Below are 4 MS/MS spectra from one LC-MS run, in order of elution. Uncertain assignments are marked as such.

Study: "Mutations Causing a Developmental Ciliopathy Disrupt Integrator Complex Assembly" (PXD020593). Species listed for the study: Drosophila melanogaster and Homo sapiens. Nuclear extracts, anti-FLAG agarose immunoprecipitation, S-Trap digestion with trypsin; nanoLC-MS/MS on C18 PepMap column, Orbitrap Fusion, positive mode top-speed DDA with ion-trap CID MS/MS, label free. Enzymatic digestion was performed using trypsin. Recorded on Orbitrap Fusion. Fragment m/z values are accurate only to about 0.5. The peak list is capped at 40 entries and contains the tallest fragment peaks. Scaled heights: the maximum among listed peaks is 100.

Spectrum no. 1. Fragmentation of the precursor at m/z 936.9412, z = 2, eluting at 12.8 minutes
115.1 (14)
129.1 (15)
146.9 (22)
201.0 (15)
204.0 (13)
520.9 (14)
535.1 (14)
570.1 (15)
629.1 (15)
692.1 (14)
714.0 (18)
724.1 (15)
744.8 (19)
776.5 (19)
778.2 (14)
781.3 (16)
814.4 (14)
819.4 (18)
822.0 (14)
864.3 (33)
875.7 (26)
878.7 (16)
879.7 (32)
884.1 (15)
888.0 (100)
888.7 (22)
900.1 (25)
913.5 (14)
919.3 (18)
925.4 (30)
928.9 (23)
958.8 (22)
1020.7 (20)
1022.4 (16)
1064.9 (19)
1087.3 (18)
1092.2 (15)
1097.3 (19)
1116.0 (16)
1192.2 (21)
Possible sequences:
1. SLSGGSSSSTSASASTSNLGK [80%]
Fragment annotation: 864.3 (y9), 146.9 (y1), 1022.4 (y11), 201.0 (b2), 129.1 (y1-H2O), 204.0 (y2)

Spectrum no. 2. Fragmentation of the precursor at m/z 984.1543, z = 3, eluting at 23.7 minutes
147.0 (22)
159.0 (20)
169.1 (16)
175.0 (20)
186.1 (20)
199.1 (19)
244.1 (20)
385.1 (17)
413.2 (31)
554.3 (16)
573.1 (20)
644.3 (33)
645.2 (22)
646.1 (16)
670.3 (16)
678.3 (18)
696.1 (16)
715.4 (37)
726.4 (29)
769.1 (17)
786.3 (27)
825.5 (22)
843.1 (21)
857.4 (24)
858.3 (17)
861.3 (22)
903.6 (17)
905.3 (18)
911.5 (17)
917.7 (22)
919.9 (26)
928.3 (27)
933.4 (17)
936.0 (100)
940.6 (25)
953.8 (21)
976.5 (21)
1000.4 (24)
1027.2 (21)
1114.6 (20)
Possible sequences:
1. VQGQPGQNQSLNGSGGSAAAAAAAAAAAAQQAR [90%]
Chemical formula: C118H196N44O45; Theoretical neutral mass: 2949.4401 Da; Explained intensity: 36%
Fragment annotation: 715.4 (y7), 644.3 (y6), 413.2 (b4), 928.3 (y10), 786.3 (y8), 857.4 (y9), 825.5 (b18-H2O++), 976.5 (b22++), 573.1 (y5), 175.0 (y1), 678.3 (b7-NH3 or y16++), 905.3 (b20++), 911.5 (y10-NH3), 858.3 (y9 isotope)

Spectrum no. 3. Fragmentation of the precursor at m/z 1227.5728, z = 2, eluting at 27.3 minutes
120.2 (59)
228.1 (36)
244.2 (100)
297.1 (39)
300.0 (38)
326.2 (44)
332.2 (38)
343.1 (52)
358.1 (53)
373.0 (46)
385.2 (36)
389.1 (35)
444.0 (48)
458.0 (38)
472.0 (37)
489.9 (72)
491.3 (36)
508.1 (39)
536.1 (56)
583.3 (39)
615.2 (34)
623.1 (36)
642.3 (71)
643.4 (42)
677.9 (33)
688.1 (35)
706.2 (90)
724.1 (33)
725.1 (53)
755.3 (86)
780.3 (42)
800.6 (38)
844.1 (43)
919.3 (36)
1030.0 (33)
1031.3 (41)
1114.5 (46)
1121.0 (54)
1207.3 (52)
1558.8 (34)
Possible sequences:
1. ESGSFDTGDPNTTNLYLGNLNPK [90%]
Chemical formula: C105H160N28O40; Theoretical neutral mass: 2453.1347 Da; Explained intensity: 39%
Fragment annotation: 244.2 (y2), 706.2 (b7-H2O), 755.3 (y7), 642.3 (y6), 120.2 (imm. F), 358.1 (y3), 343.1 (b4-H2O), 780.3 (y14++), 1031.3 (y9), 508.1 (b5), 623.1 (b6), 1558.8 (y14), 724.1 (b7)

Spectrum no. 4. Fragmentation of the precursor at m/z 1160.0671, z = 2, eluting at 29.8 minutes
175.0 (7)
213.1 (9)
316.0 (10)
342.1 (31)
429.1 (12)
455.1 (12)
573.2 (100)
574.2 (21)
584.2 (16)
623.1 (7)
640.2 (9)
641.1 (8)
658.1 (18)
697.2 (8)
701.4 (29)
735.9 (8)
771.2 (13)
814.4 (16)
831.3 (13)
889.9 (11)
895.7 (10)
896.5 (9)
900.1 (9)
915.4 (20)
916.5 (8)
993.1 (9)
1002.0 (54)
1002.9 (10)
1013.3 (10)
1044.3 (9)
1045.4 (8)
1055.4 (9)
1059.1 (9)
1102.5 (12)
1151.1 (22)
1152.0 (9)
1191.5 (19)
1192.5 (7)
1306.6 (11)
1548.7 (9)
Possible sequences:
1. DSNPDEIEIDFETLKPSTLR [99%]
Chemical formula: C100H159N25O38; Theoretical neutral mass: 2318.1278 Da; Explained intensity: 67%
Fragment annotation: 573.2 (y5), 1002.0 (y17++), 701.4 (y6), 1151.1 (parent-H2O++), 574.2 (y5 isotope), 915.4 (y8), 1191.5 (y10), 658.1 (b6), 814.4 (y7), 771.2 (b7), 831.3 (y14++), 1102.5 (y19++), 1306.6 (y11), 1013.3 (b9), 1548.7 (y13), 640.2 (b6-H2O), 993.1 (y17-H2O++), 1059.1 (y18++), 900.1 (b8), 916.5 (y8 isotope), 1192.5 (y10 isotope)